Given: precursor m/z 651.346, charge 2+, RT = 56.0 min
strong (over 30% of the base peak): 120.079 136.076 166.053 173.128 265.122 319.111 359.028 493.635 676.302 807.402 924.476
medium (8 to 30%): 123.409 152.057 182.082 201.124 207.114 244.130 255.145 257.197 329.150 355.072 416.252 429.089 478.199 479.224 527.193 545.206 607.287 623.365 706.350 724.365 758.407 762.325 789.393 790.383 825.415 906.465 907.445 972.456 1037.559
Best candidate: EPVNGQVTVLVM(+15.99)
Match confidence: strong, 90%
Matched intensity: 39% | Species: Homo sapiens | Measured neutral mass: 1300.677 Da
Annotation: 166.053 y1 | 265.122 y2 | 724.365 b7 | 825.415 b8 | 924.476 b9 | 1037.559 b10 | 201.124 y2-CH4SO | 479.224 b5-H2O | 607.287 b6-H2O | 706.350 b7-H2O | 807.402 b8-H2O | 906.465 b9-H2O | 907.445 b9-NH3

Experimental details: Source species: Homo sapiens. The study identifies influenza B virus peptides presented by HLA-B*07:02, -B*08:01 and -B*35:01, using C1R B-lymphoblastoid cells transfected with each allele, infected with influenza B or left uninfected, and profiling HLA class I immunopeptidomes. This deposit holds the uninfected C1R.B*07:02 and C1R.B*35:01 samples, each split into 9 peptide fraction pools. Sample conditions: strain: C1R.B*35:01; material: B-lymphoblastoid cells; genotype: transfected with HLA-B*35:01; treatment: uninfected; extract: HLA class I peptides immunopurified with W6/32 antibody; fraction: pool 4. Digestion protocol: none (no protease). Source instrument: Q Exactive.